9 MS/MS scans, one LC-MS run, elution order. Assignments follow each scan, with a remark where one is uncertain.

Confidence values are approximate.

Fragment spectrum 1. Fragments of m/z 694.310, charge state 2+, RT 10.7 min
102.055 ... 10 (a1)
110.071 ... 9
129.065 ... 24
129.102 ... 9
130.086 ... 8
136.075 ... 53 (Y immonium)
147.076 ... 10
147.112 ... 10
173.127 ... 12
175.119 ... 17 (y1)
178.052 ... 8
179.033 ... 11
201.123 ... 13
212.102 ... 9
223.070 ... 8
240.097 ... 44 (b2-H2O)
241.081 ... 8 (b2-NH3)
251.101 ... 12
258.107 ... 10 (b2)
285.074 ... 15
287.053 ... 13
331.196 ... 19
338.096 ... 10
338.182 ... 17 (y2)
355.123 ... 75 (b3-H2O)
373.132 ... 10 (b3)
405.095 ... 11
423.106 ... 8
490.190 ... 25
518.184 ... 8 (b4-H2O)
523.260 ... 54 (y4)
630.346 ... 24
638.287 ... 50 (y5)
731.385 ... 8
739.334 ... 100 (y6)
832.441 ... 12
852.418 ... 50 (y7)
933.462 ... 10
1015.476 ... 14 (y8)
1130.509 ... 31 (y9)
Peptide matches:
- EQDYLTN[Deamidated]GQYR, probability 0.99
Bonds covered: 8 of 10 | Protein: Dolichyl-diphosphooligosaccharide--protein glycosyltransferase subunit STT3 (stt3, Q54NM9) | Neutral mass: 1386.605 Da | Order not fixed by the main ion series: E1-Q2, G8-Q9

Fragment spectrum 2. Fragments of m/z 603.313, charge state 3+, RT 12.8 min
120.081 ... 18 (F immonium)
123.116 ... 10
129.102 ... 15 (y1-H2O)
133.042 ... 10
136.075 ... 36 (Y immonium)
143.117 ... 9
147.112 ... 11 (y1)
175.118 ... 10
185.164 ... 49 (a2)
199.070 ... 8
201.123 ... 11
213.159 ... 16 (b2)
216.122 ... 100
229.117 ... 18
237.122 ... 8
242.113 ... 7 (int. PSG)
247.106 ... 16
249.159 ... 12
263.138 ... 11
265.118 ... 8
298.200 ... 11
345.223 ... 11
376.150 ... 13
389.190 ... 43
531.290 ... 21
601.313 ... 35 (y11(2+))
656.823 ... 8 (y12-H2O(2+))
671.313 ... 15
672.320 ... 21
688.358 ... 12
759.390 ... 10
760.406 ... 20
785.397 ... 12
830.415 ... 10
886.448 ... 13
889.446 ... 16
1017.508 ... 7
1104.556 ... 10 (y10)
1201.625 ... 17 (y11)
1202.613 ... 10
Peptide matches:
- VLYTEPSGFEVHSTIK at M+1, probability 0.75
Neutral mass: 1806.917 Da (M+1 peak)

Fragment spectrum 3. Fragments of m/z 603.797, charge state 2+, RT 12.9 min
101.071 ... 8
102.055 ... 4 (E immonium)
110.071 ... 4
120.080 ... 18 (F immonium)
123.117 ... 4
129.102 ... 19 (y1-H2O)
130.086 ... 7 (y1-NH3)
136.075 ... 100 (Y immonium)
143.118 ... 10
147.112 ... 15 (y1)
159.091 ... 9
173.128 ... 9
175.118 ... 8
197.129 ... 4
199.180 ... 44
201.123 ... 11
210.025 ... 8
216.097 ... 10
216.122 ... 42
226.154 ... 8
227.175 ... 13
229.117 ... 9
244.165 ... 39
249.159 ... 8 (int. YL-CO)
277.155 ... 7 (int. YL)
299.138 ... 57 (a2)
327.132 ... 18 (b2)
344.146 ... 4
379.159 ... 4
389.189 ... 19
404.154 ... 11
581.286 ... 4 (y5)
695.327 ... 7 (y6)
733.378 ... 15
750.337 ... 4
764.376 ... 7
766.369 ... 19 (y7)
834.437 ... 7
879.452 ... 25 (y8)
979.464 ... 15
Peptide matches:
- YYLANFEASK at M+1, probability 0.99
Bonds covered: 5 of 9 | Protein: Equilibrative nucleoside transporter family protein (DDB_G0283439, Q54R17) | Neutral mass: 1205.579 Da (M+1 peak) | Order not fixed by the main ion series: F6-S9

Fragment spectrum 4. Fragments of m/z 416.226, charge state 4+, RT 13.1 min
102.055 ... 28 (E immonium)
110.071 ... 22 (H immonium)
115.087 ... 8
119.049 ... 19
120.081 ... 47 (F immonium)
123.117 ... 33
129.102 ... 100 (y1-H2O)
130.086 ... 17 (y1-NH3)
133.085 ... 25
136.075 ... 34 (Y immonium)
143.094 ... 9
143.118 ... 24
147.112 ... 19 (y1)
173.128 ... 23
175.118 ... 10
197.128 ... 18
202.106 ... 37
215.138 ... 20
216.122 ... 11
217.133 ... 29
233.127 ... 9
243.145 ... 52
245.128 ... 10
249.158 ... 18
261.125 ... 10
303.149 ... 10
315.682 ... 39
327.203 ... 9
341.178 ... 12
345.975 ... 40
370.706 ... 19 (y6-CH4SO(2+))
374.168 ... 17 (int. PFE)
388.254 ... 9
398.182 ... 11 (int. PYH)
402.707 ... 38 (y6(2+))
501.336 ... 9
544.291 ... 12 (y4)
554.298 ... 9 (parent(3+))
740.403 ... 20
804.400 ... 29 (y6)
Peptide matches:
- LKPFEELPYHLM[Oxidation]K at M+1, probability 0.70
Neutral mass: 1660.875 Da (M+1 peak)

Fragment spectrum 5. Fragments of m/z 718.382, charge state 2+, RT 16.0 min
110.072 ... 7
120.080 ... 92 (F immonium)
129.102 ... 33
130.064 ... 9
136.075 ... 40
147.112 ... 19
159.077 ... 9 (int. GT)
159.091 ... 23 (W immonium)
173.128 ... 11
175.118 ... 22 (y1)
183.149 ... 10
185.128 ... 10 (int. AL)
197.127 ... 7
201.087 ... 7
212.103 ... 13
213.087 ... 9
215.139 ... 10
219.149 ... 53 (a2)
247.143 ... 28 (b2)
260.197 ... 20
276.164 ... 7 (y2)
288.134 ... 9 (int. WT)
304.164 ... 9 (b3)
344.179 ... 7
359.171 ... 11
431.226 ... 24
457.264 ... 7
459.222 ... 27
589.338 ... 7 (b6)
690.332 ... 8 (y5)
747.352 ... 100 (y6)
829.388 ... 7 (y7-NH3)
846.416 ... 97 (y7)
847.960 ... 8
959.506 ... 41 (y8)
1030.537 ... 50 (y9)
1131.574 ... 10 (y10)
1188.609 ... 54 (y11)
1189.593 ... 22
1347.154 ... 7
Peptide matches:
- VFGTALVGNNWTR at M+1, probability 0.99
Bonds covered: 9 of 12 | Protein: Aquaporin-B (aqpB, Q54WT8) | Neutral mass: 1434.749 Da (M+1 peak) | Order not fixed by the main ion series: V1-F2, N9-W11

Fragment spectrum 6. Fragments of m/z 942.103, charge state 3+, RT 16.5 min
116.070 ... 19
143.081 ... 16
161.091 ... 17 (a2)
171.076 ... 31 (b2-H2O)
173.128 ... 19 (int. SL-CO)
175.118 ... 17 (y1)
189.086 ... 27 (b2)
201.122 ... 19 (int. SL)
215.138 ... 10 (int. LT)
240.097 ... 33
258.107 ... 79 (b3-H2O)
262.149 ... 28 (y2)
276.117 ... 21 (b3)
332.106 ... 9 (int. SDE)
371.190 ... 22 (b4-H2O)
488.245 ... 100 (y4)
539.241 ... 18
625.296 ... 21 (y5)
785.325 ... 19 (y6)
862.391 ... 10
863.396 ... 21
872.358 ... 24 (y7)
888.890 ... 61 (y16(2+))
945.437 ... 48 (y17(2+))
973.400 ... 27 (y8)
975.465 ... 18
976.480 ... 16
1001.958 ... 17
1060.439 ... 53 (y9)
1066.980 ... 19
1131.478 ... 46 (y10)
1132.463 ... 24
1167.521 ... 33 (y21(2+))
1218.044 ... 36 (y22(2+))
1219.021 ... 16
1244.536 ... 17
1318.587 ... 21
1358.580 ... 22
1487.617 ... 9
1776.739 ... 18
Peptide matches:
- STSLTSDELLSTTENLASTSC[Carbamidomethyl]HPESR at M+1, probability 0.99
Bonds covered: 15 of 25 | Protein: Talin-A (talA, P0CE95) | Neutral mass: 2823.287 Da (M+1 peak) | Order not fixed by the main ion series: S1-T2, S6-L9, S11-L16, P23-E24

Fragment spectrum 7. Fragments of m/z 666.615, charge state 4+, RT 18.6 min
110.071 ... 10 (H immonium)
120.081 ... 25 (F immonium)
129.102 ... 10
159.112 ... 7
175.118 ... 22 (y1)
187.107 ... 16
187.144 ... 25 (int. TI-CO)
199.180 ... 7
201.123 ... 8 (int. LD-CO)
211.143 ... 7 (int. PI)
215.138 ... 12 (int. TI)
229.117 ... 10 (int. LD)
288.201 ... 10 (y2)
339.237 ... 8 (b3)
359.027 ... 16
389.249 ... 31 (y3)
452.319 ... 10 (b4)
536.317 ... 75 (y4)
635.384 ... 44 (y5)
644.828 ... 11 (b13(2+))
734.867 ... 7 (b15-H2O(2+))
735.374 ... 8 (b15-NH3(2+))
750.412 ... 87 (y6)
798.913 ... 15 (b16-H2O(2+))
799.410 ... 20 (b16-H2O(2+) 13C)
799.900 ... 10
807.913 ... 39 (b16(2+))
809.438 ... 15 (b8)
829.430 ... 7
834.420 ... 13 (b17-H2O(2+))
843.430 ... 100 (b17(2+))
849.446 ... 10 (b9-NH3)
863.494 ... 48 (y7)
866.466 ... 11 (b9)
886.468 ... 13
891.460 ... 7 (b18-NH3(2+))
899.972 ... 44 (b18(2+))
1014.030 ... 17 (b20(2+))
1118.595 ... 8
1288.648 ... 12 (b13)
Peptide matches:
- KPIINAGDGVGEHPTQALLDVFTIR at M+2, probability 0.99
Bonds covered: 14 of 24 | Protein: Multifunctional protein pyr1-3 (pyr1-3, P20054) | Neutral mass: 2662.431 Da (M+2 peak) | Order not fixed by the main ion series: K1-I3, N5-D8, V10-H13, P14-Q16

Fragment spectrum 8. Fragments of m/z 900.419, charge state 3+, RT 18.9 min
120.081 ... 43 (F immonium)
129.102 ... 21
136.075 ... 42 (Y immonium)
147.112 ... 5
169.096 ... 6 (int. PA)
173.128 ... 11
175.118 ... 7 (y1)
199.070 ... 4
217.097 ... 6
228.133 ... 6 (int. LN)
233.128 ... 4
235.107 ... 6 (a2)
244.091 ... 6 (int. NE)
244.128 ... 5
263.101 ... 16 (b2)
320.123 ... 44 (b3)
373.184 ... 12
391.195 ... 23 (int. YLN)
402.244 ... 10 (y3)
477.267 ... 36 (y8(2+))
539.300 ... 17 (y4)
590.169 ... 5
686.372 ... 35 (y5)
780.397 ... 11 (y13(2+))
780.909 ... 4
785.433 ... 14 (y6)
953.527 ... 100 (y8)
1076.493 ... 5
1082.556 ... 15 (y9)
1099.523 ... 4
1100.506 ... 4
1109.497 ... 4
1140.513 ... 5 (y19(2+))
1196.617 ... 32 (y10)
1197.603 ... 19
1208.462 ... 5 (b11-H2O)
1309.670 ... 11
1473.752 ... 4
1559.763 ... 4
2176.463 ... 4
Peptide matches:
- FDGVEDM[Oxidation]SELSYLNEPAVFHNLR at M+1, probability 0.98
Bonds covered: 12 of 22 | Protein: Myosin-2 heavy chain (mhcA, P08799) | Neutral mass: 2698.235 Da (M+1 peak) | Order not fixed by the main ion series: F1-D2, E5-L10, S11-L13, P16-A17, N21-L22

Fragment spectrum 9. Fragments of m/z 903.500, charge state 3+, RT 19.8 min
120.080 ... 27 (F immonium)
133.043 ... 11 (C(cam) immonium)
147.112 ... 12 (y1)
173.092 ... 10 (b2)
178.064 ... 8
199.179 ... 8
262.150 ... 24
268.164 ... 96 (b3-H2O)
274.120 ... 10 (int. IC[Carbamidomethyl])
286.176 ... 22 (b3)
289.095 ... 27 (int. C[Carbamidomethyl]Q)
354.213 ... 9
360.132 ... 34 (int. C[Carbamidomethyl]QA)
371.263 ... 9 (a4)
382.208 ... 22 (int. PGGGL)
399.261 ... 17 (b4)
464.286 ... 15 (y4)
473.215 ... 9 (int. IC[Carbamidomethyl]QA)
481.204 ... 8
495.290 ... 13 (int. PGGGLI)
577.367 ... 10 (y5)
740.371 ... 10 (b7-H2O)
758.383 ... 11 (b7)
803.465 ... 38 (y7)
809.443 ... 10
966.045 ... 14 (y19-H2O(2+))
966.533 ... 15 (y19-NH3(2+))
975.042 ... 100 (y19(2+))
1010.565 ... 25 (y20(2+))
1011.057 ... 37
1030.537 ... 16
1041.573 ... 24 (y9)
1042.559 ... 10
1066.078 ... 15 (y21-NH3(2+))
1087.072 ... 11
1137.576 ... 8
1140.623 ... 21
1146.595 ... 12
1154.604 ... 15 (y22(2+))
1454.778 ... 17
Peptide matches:
- ATLIC[Carbamidomethyl]QAPGGGLITNVVHTPEIGFIK at M+2, probability 0.90
Bonds covered: 10 of 25 | Protein: Poly [ADP-ribose] polymerase (DDB_G0286613, Q54LJ4) | Neutral mass: 2707.478 Da (M+2 peak) | Order not fixed by the main ion series: A1-T2, C5-Q6, P8-V17, H18-T19, P20-E21, G23-I25

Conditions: The study's record names Dictyostelium discoideum and Salmonella enterica subsp. enterica serovar Typhimurium str. 14028S. Vacuole-enriched fractions run on NuPAGE 4-12% gel, each lane cut into 10 slices, reduced, alkylated, in-gel trypsin digestion, C18 desalting; nano-LC (EASY-nLC 1000, 15 cm C18, 30 min gradient) on Q Exactive Plus, DDA top-10 HCD. Conditions of this sample: fraction: gel slice 2. Proteins were cut into peptides with trypsin. Frag. method: HCD.